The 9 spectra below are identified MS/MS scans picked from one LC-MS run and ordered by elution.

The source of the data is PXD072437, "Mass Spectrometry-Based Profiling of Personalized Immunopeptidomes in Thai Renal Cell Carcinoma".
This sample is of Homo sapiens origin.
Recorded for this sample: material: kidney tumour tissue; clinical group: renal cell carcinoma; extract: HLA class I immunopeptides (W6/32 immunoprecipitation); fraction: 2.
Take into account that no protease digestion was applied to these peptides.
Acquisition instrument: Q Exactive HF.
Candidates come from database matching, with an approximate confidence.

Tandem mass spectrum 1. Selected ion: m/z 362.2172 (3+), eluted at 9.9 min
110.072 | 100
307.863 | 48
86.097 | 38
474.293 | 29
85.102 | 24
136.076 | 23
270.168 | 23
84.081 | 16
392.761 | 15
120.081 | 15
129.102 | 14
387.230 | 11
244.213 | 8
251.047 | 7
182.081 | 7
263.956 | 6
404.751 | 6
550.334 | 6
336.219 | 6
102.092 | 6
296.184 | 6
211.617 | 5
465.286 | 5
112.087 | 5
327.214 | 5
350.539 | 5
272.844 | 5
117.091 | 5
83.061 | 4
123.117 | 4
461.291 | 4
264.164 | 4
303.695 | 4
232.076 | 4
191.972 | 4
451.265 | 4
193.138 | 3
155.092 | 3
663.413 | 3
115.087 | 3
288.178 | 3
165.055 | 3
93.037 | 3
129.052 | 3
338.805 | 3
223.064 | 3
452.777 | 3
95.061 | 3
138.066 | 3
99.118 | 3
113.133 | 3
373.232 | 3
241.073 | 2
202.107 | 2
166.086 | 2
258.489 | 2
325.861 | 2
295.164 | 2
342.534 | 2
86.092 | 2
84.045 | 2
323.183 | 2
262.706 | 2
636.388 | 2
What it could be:
1. HQRLVRLY - 99%
Molecular formula: C49H81N17O11
Share of listed intensity explained: 42%
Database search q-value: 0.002
Protein match: Tyrosine-protein kinase Lck (LCK, P06239)
Residues whose order the peaks leave open: Q2-R3
Fragment annotation:
Imm-H 110.07
Imm-L/I 86.10
y7++ 474.29
Imm-Y 136.08
b6-NH3++ 387.23
y1 182.08
y4 550.33
b3++ 211.62
Imm-R-NH3 112.09
y3 451.27
y5 663.41
y2 295.16
Imm-Q-NH3 84.05

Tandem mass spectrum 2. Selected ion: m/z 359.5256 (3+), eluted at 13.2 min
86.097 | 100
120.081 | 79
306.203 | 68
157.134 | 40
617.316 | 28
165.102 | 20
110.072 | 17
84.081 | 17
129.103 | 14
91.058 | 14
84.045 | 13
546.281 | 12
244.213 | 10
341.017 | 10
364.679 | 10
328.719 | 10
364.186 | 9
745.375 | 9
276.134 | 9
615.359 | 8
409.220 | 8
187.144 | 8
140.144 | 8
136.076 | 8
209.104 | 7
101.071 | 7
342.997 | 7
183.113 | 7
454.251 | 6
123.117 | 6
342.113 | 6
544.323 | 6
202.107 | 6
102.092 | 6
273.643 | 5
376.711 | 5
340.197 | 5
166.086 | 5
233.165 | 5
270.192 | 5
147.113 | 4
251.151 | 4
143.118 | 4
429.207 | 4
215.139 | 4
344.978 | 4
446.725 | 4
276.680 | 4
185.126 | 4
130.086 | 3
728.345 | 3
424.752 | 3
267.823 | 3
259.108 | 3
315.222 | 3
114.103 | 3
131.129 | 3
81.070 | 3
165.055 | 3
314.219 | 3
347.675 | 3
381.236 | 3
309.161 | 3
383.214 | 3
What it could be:
1. ALFQAHARY - 99%
Molecular formula: C50H73N15O12
Share of listed intensity explained: 52%
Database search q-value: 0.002
Residues whose order the peaks leave open: A1-L2, A7-Y9
Fragment annotation:
Imm-L/I 86.10
Imm-F 120.08
a2 157.13
y5 617.32
Imm-H 110.07
Imm-Q-NH3 84.05
y4 546.28
y6-NH3++ 364.68
y6 745.38
int FQ 276.13
y3 409.22
Imm-Y 136.08
int AH 209.10
Imm-Q 101.07
y4++ 273.64
y7++ 446.73
b2 185.13
y6-NH3 728.35
y5++ 309.16

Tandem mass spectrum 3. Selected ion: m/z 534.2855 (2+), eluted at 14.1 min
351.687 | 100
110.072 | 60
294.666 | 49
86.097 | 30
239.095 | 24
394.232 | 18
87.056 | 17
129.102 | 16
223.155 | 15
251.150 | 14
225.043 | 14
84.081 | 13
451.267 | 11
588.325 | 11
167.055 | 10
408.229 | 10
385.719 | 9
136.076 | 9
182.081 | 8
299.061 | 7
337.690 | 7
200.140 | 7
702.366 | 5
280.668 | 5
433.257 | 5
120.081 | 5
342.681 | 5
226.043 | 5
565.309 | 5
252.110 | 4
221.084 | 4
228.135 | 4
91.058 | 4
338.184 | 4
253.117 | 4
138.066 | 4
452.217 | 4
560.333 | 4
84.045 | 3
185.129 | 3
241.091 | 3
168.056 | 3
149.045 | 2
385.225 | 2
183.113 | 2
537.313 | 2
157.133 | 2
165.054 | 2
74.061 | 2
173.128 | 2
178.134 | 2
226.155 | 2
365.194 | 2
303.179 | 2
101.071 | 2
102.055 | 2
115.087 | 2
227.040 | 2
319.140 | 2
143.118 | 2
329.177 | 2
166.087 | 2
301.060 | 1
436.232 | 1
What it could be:
1. HLTVHNIAY - 98%
Molecular formula: C49H74N14O13
Share of listed intensity explained: 66%
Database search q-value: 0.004
Protein match: Queuine tRNA-ribosyltransferase catalytic subunit 1 (QTRT1, Q9BXR0)
Residues whose order the peaks leave open: H1-L2, T3-V4
Fragment annotation:
b6++ 351.69
Imm-H 110.07
b5++ 294.67
Imm-L/I 86.10
Imm-N 87.06
a2 223.16
b2 251.15
b4 451.27
b5 588.33
b7++ 408.23
Imm-Y 136.08
y1 182.08
int NI-CO 200.14
b6 702.37
b4-H2O 433.26
b6-H2O++ 342.68
int HN 252.11
int NI 228.14
int TVH 338.18
y2 253.12
a5 560.33
int IA 185.13
int IA-CO 157.13
Imm-T 74.06
int HNI 365.19
int HNIA 436.23

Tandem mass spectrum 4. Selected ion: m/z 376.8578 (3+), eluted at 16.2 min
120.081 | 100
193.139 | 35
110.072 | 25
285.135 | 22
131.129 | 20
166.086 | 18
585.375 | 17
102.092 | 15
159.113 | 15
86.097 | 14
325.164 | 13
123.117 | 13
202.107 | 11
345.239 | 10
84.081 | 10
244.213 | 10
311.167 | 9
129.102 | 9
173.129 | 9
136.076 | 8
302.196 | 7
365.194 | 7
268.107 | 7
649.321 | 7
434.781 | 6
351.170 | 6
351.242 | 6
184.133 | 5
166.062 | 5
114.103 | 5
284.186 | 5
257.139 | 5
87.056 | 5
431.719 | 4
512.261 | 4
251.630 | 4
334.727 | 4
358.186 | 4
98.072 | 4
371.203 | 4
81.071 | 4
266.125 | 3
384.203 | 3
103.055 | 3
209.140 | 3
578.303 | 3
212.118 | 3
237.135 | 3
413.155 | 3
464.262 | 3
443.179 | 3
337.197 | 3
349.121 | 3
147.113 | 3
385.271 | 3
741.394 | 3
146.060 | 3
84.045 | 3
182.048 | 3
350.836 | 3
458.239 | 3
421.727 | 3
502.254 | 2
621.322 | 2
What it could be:
1. FHVGAHVNTF - 99%
Molecular formula: C53H73N15O13
Share of listed intensity explained: 39%
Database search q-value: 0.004
Protein match: Cleavage and polyadenylation specificity factor subunit 1 (CPSF1, Q10570)
Residues whose order the peaks leave open: F1-H2, G4-A5, V7-N8
Fragment annotation:
Imm-F 120.08
Imm-H 110.07
b2 285.14
y1 166.09
b6++ 325.16
int HVGA 365.19
b6 649.32
a2 257.14
Imm-N 87.06
b8++ 431.72
b5 512.26
int GAH 266.13
b3 384.20
a6 621.32

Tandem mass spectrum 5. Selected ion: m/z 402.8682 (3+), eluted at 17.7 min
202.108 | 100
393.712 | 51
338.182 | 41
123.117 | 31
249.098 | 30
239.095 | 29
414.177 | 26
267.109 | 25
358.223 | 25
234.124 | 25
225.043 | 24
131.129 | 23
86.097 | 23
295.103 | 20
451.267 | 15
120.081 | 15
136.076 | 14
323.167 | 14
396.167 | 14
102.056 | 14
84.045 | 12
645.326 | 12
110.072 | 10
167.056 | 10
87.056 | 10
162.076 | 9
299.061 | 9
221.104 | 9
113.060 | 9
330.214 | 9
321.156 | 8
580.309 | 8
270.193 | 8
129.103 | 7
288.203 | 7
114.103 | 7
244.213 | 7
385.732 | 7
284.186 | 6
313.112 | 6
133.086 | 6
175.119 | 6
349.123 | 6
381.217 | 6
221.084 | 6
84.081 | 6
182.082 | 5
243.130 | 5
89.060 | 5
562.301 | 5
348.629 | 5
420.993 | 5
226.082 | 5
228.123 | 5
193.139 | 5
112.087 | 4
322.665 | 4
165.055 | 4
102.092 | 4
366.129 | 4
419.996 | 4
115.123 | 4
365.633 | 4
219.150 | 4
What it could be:
1. EHFVNELRY - 99%
Molecular formula: C55H79N15O16
Share of listed intensity explained: 33%
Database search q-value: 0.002
Protein match: Phospholipase A and acyltransferase 3 (PLAAT3, P53816)
Residues whose order the peaks leave open: E1-H2, V4-N5
Fragment annotation:
y2 338.18
b2-H2O 249.10
b3 414.18
b2 267.11
Imm-L/I 86.10
y3 451.27
Imm-F 120.08
Imm-Y 136.08
b3-H2O 396.17
a1 102.06
Imm-E-H2O 84.05
Imm-H 110.07
Imm-N 87.06
y2-NH3 321.16
y4 580.31
y1 182.08
y4-H2O 562.30
Imm-R-NH3 112.09

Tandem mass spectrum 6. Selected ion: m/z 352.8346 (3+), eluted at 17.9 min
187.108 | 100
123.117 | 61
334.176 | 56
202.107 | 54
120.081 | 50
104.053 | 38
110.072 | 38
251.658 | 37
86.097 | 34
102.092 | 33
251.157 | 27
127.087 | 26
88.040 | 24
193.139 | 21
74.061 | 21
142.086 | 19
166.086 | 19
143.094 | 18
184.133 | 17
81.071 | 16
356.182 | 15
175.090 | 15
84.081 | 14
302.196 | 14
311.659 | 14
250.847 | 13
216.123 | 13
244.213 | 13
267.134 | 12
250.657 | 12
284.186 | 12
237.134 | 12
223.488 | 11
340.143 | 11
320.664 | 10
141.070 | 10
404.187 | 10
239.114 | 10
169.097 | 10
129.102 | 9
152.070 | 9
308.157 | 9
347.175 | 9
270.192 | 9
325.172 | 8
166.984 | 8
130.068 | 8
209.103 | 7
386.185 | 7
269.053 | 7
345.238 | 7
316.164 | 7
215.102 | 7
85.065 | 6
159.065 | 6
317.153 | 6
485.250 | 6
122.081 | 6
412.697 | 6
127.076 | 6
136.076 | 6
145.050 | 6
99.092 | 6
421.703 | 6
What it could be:
1. DVMAHVHTF - 99%
Molecular formula: C47H69N13O13S
Share of listed intensity explained: 35%
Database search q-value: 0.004
Protein match: Adenylosuccinate lyase (ADSL, P30566)
Residues whose order the peaks leave open: D1-V2, H5-H7
Fragment annotation:
a2 187.11
Imm-F 120.08
Imm-M 104.05
Imm-H 110.07
a1 88.04
Imm-T 74.06
y1 166.09
y6++ 356.18
y5-H2O++ 311.66
y2 267.13
int MAH 340.14
y5++ 320.66
y6-H2O++ 347.18
y3-H2O 386.19
b2 215.10
y4-H2O 485.25
y7-H2O++ 412.70
y7++ 421.70

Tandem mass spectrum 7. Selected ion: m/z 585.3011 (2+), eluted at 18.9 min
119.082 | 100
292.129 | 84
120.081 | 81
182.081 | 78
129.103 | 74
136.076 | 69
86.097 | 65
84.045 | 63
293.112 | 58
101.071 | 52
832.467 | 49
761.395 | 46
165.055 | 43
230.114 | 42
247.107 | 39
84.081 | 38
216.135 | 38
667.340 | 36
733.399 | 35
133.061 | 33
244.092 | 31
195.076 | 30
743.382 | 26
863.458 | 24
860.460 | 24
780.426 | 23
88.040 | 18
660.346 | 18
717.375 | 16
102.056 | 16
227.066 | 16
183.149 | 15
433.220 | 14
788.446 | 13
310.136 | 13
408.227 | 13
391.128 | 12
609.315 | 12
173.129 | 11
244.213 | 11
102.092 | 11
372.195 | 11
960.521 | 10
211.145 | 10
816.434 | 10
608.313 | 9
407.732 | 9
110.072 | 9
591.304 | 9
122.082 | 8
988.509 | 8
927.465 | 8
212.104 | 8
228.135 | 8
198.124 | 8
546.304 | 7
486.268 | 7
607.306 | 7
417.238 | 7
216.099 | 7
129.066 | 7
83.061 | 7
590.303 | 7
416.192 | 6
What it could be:
1. FERINTVQY - 99%
Molecular formula: C53H80N14O16
Share of listed intensity explained: 49%
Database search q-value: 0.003
Protein match: Zinc finger-containing ubiquitin peptidase 1 (ZUP1, Q96AP4)
Residues whose order the peaks leave open: F1-R3
Fragment annotation:
y2-H2O 292.13
Imm-F 120.08
y1 182.08
Imm-Y 136.08
Imm-L/I 86.10
Imm-E-H2O 84.05
y2-NH3 293.11
Imm-Q 101.07
a7 832.47
b6 761.40
a6 733.40
b6-H2O 743.38
b7 860.46
b5 660.35
Imm-E 102.06
b3 433.22
y2 310.14
b6-H2O++ 372.20
b4 546.30
b3-NH3 416.19

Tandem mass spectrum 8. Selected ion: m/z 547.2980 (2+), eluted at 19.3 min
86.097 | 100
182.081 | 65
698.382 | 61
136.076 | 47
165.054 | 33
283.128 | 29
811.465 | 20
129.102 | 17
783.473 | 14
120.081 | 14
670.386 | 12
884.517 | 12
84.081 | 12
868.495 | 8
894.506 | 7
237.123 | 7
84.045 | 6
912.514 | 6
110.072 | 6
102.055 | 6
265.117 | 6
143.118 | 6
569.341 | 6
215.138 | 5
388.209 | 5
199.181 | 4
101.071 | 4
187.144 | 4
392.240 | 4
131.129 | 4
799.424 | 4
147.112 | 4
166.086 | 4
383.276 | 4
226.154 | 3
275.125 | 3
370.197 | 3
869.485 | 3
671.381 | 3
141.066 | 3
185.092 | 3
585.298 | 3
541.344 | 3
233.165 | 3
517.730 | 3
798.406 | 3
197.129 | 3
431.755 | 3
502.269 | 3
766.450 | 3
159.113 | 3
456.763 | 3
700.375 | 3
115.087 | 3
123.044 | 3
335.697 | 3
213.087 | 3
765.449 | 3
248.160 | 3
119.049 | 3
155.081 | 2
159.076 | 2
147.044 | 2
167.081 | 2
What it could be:
1. ILRGEELTY - 99%
Molecular formula: C49H80N12O16
Share of listed intensity explained: 67%
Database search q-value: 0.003
Protein match: Histone-lysine N-methyltransferase 2B (KMT2B, Q9UMN6)
Residues whose order the peaks leave open: I1-R3, G4-E5
Fragment annotation:
Imm-L/I 86.10
y1 182.08
b6 698.38
Imm-Y 136.08
y2 283.13
b7 811.47
a7 783.47
a6 670.39
a8 884.52
b8-H2O 894.51
Imm-E-H2O 84.05
b8 912.51
Imm-E 102.06
y2-H2O 265.12
b5 569.34
int LT 215.14
a2 199.18
int LT-CO 187.14
b3 383.28
a5 541.34
int LT-H2O 197.13
b8++ 456.76

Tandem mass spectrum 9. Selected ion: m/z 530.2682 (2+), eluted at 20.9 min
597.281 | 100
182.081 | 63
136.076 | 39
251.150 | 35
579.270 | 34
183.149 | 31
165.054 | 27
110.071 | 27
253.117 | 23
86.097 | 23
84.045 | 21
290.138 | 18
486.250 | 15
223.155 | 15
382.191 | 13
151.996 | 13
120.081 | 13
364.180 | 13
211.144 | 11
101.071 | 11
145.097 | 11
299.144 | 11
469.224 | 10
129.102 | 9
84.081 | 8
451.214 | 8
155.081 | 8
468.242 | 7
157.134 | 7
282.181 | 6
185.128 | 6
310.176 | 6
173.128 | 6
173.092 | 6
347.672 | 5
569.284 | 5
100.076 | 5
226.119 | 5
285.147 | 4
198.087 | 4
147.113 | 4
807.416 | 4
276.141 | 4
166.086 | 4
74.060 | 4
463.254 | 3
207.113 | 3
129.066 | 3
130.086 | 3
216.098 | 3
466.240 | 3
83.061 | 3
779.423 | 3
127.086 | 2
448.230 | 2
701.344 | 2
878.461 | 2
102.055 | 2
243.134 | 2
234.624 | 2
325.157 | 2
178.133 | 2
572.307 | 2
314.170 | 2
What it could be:
1. HLMSQPLAY - 99%
Molecular formula: C48H74N12O13S
Share of listed intensity explained: 75%
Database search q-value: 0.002
Protein match: Betaine--homocysteine S-methyltransferase 1 (BHMT, Q93088)
Residues whose order the peaks leave open: H1-L2
Fragment annotation:
b5 597.28
y1 182.08
Imm-Y 136.08
b2 251.15
b5-H2O 579.27
int PL-CO 183.15
Imm-H 110.07
y2 253.12
Imm-L/I 86.10
Imm-Q-NH3 84.05
b5-H2O++ 290.14
a2 223.16
b3 382.19
b3-H2O 364.18
int PL 211.14
Imm-Q 101.07
b5++ 299.14
b4 469.22
b4-H2O 451.21
int LA-CO 157.13
int PLA 282.18
int LA 185.13
b6++ 347.67
a5 569.28
int QP 226.12
int SQ-H2O 198.09
b7 807.42
y4 463.25
int SQ 216.10
a7 779.42
b8 878.46